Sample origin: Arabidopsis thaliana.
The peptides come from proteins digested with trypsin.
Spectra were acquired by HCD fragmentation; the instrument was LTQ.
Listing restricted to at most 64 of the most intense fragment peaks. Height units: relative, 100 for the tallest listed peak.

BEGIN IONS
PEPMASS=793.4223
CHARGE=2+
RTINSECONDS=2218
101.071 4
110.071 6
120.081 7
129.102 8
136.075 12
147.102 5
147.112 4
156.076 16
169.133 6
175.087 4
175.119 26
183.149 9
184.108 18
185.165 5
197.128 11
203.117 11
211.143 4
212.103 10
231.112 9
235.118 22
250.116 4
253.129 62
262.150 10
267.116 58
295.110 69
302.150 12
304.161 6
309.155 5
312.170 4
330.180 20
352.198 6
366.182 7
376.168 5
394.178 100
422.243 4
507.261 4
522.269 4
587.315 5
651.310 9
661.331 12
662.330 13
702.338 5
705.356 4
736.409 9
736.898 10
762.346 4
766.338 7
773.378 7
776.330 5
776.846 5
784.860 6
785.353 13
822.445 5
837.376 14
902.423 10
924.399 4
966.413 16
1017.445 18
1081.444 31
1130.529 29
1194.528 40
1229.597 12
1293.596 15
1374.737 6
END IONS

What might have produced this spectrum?
1. NPPINEVVQSGVVPH (prob. 99%)

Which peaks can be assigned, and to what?
156.076 is y1, 253.129 is y2, 352.198 is y3, 822.445 is y8, 1374.737 is y13, 212.103 is b2, 309.155 is b3, 422.243 is b4, 235.118 is y2-H2O, 184.108 is a2, 101.071 is Imm-Q, 110.071 is Imm-H

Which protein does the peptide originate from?
Importin subunit alpha-6 (IMPA6, Q9FWY7), residues 109 to 123; it is shared, with other genes numbering 1.

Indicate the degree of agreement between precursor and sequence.
The expected m/z is 793.4203, making the error +2.5 ppm.

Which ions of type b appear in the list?
b2, b3 and b4.

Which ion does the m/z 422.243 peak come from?
m/z 422.243 corresponds to b4, i.e. the first 4 residues (NPPI), charge 1+.